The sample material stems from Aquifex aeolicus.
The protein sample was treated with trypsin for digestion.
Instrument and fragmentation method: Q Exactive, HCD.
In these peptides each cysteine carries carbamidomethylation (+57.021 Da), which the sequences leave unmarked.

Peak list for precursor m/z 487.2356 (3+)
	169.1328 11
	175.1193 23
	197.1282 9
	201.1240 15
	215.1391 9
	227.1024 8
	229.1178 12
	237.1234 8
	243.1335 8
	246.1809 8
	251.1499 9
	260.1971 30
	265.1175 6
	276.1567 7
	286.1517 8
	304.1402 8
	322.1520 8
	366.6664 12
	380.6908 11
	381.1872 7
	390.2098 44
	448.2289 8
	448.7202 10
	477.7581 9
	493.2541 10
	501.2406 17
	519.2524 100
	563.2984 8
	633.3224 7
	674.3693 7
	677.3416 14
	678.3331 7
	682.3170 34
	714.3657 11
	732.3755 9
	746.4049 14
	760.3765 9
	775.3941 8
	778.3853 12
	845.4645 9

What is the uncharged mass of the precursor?
1458.685 Da, the result of (m/z minus 1.00728) times 3.

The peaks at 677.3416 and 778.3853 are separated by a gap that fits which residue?
Observed difference: 101.0437. Matching residue: threonine (T). Residue mass: 101.0477.

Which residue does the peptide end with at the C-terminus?
Arginine, written R.

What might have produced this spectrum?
{"SPHIGANTYESQR": 0.99}

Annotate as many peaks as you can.
y4: 519.2524
y3: 390.2098
y5: 682.3170
y1: 175.1193
y4-H2O: 501.2406
b7: 677.3416
b8: 778.3853
b8-H2O^2: 380.6908
internal-HI: 251.1499
b8-H2O: 760.3765
internal-TY-CO: 237.1234
b3: 322.1520
b6: 563.2984
b3-H2O: 304.1402
y2-NH3: 286.1517
b8-NH3^2: 381.1872
internal-TY: 265.1175

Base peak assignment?
m/z 519.2524 is identified as y4, representing the last 4 residues (ESQR), charge 1+.

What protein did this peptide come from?
D-3-phosphoglycerate dehydrogenase (serA, O67741), residues 284 to 296.

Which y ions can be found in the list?
y1, y3, y4 and y5.